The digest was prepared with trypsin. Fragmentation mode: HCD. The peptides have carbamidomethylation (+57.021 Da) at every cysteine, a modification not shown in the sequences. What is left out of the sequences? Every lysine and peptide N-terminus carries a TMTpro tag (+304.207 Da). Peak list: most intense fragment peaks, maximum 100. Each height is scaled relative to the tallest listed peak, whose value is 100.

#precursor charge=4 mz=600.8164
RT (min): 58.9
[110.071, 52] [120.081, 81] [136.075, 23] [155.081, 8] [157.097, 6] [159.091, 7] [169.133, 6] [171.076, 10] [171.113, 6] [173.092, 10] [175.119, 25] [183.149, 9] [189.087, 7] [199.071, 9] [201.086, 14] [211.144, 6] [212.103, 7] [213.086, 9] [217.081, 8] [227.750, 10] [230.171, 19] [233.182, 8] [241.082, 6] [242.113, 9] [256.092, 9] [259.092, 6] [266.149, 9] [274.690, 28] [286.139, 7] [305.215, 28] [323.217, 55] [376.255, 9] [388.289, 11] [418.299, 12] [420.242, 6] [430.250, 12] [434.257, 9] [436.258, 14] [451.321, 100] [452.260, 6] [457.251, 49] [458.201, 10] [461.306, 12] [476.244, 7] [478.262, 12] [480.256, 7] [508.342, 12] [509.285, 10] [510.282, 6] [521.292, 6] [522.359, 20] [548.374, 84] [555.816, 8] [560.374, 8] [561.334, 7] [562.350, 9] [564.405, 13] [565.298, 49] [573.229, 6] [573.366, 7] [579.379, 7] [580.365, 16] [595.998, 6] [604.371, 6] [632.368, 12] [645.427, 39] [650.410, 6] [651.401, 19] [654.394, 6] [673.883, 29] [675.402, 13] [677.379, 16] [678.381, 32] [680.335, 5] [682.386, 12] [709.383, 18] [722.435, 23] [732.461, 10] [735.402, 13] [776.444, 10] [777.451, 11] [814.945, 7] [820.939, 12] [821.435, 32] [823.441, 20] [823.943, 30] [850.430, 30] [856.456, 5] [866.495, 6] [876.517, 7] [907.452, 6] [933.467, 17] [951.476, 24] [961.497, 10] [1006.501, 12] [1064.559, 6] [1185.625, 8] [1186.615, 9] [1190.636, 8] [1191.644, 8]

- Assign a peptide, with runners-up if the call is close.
  MEIGDTLSTAEESSPPK (prob. 99%)

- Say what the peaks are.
  274.690 [y2^2+] | 286.139 [int. IGD] | 305.215 [tag ion] | 323.217 [y3^2+] | 436.258 [b1] | 451.321 [y1] | 548.374 [y2] | 565.298 [b2] | 645.427 [y3] | 678.381 [b3] | 732.461 [y4] | 735.402 [b4] | 850.430 [b5] | 933.467 [b6-H2O] | 951.476 [b6] | 1064.559 [b7]

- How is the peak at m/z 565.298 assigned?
  Peak at m/z 565.298, assigned b2: the first 2 residues (ME), charge 1+.

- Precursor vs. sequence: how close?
  The theoretical m/z is 600.8170, which gives an error of -0.9 ppm.

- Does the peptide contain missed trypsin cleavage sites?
  The peptide contains none.